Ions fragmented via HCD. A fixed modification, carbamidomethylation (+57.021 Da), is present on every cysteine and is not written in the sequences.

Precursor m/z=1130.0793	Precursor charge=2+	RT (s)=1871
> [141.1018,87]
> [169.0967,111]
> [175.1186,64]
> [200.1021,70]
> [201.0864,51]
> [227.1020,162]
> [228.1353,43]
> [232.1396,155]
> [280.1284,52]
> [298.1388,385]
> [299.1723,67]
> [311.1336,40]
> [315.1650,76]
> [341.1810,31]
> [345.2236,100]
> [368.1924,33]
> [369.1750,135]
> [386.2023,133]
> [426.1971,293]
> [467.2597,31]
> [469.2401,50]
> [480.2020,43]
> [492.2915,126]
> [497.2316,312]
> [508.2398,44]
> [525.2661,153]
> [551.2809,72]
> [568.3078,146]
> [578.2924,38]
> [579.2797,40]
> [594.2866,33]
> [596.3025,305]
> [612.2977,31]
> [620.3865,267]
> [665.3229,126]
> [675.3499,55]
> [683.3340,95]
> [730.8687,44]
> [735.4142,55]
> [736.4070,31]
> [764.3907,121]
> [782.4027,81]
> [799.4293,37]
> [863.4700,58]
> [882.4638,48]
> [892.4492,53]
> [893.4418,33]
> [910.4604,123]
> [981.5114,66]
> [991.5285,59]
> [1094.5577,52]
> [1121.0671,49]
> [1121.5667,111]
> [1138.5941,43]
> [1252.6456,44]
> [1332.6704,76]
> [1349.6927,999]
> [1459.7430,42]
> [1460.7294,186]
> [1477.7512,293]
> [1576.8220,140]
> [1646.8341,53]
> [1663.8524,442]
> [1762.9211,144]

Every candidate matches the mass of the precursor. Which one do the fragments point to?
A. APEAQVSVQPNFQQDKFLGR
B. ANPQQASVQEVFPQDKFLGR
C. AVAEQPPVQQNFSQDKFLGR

A = APEAQVSVQPNFQQDKFLGR. Counting the matched b and y ions gives 26 for A, 8 for B and 10 for C.

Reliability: 0.99
What each peak is:
1349.6927 y11
1663.8524 y14
298.1388 b3
497.2316 b5
596.3025 b6
426.1971 int(PEAQ)
1477.7512 y12
620.3865 y5
1460.7294 y12-NH3
227.1020 int(PE)
232.1396 y2
525.2661 int(PEAQV)
568.3078 a6
1762.9211 y15
1576.8220 y13
369.1750 b4
386.2023 int(AQVS)
665.3229 b7-H2O
492.2915 y4
910.4604 b9
764.3907 b8-H2O
169.0967 b2
1121.5667 precursor-H2O^2 M+1
345.2236 y3
683.3340 b7
141.1018 a2
782.4027 b8
315.1650 int(QVS)
1332.6704 y11-NH3
200.1021 int(AQ)
299.1723 int(AQV)
981.5114 y17^2
175.1186 y1
991.5285 y8
863.4700 y7
675.3499 y11^2
735.4142 y6
1646.8341 y14-NH3
892.4492 b9-H2O
1094.5577 y19^2
280.1284 b3-H2O
201.0864 int(EA)
469.2401 a5
1121.0671 precursor-H2O^2
882.4638 a9
1252.6456 y10
730.8687 y12-NH3^2
228.1353 int(QV)
1138.5941 y9
1459.7430 y12-H2O
579.2797 b6-NH3
578.2924 b6-H2O
893.4418 b9-NH3
341.1810 a4
612.2977 int(PEAQVS)